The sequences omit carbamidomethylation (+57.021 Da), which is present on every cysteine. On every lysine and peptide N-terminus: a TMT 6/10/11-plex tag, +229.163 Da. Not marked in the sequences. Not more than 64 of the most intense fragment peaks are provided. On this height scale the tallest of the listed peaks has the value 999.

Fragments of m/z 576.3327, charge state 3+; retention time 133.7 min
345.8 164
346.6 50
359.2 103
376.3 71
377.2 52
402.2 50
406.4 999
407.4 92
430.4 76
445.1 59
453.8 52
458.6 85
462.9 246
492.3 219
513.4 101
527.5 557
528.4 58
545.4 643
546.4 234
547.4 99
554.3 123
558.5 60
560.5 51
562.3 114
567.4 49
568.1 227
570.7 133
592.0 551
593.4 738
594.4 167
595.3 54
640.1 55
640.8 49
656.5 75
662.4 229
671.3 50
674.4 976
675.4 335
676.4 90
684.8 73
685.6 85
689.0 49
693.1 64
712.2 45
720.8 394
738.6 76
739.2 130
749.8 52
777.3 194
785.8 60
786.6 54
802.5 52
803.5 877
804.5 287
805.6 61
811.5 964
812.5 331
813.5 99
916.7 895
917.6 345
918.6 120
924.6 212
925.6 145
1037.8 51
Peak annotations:
ion	m/z
y6²⁺	406.4
y5	674.4
y6	811.5
b6	916.7
b5	803.5
b3	593.4
y4	545.4
b7²⁺	527.5
b8²⁺	592.0
b10²⁺	720.8
b6+i	917.6
y5+i	675.4
y6+i	812.5
b5+i	804.5
y7²⁺	462.9
y4+i	546.4
a4	662.4
y9²⁺	568.1
y7	924.6
b11²⁺	777.3
b3+i	594.4
y7+i	925.6
parent-H2O³⁺	570.7
y3	359.2
b2	430.4
y11²⁺	693.1
y7-H2O²⁺	453.8
y8	1037.8
Interpretation: ISYPLLHEWALR
Match confidence: confident
Modifications: only the fixed ones | Chemical formula: C80[13C]4H128N19[15N]O19 | Precursor error: -0.4 ppm | Share of listed intensity explained: 80% | Cleavages seen: 11 of 11 | From protein: Melanoma-associated antigen 6 (MAGEA6, P43360) | Position in protein: 299-310 | Order not shown by the fragments: none

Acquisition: The sample is from Homo sapiens. Proteins were cut into peptides with trypsin. Run on Orbitrap Fusion, fragmented with CID. Fragment m/z values are accurate only to about 0.5.